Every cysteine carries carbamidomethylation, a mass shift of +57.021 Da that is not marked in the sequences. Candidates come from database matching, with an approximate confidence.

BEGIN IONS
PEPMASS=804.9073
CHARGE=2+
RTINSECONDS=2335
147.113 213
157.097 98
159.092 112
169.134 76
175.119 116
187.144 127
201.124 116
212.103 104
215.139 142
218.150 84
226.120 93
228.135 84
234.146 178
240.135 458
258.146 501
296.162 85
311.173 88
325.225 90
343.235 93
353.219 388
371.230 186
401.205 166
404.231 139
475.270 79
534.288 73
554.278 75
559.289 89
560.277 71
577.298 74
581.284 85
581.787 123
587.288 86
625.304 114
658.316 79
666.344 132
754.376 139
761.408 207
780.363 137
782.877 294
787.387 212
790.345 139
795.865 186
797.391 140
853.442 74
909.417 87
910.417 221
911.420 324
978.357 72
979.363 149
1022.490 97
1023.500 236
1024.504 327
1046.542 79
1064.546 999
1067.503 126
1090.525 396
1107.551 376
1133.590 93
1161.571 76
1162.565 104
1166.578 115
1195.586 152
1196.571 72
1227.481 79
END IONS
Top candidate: GVTLMPNVGYGSDK(+43.01)K, 0.85
Mods: carbamylation on K14
Backbone bonds with an ion: 7 of 14
Neutral mass: 1607.800 Da
Fragment assignments: {"y(1)": 147.113, "b(2)": 157.097, "b(3)-H2O": 240.135, "b(3)": 258.146, "int(PNV)": 311.173, "a(4)": 343.235, "b(4)-H2O": 353.219, "b(4)": 371.230, "y(10) 2+": 554.278, "y(5)-H2O": 559.289, "y(5)-NH3": 560.277, "y(5)": 577.298, "y(7)-NH3": 780.363, "y(7)": 797.391, "y(10)-NH3": 1090.525, "y(10)": 1107.551}

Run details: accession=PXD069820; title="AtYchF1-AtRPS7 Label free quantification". Sample source (organism): Arabidopsis thaliana. The sample: material: whole seedlings; time: 11 days old. Proteolytic enzyme: trypsin. For these measurements the instrument was Orbitrap Fusion Lumos and fragmentation was done by HCD.